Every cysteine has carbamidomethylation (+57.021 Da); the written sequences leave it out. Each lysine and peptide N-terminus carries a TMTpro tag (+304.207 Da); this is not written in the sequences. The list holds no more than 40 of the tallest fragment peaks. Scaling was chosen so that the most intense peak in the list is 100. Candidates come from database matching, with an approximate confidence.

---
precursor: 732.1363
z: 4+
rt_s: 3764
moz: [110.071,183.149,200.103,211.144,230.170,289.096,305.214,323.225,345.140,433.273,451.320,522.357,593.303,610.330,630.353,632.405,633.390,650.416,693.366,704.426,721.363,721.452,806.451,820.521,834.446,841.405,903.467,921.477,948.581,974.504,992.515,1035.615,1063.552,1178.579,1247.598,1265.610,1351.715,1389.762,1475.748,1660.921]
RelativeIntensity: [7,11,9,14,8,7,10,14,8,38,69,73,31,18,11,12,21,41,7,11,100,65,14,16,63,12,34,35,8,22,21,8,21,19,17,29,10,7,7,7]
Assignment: QCQISAADSPLVSNDSGAVAQAK - near certain
Modifications: only the fixed ones
Elemental formula: C110[13C]14H207N31[15N]4O43S
Mass error: +0.1 ppm
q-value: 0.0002
Source protein: G-protein coupled receptor-associated sorting protein 1 (Gprasp1, Q920R4)
Location: 109-131
Species: Rattus norvegicus
Observed mass: 2924.516 Da
Peaks accounted for: {"183.149": "int. PL-CO", "200.103": "int. AQ", "211.144": "int. PL", "289.096": "int. CQ", "305.214": "whole tag", "345.140": "int. SAAD", "433.273": "b1", "451.320": "y1", "522.357": "y2", "593.303": "b2", "632.405": "y3-H2O", "633.390": "y3-NH3", "650.416": "y3", "693.366": "a3", "704.426": "y4-NH3", "721.363": "b3", "721.452": "y4", "806.451": "a4", "820.521": "y5", "834.446": "b4", "903.467": "b5-H2O", "921.477": "b5", "948.581": "y7", "974.504": "b6-H2O", "992.515": "b6", "1035.615": "y8", "1063.552": "b7", "1178.579": "b8", "1247.598": "b9-H2O", "1265.610": "b9", "1351.715": "y11", "1475.748": "b11", "1660.921": "y14"}

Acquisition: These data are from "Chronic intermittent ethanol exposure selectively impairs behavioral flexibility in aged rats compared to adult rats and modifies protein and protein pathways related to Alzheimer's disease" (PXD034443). The sample originates from Rattus norvegicus. Experimental condition: material: hippocampus; time: aged (70 weeks old at start); tmt mix: ethanol gavage and water gavage rats; fraction: 21. Proteins were digested with trypsin. Which instrument? Q Exactive HF.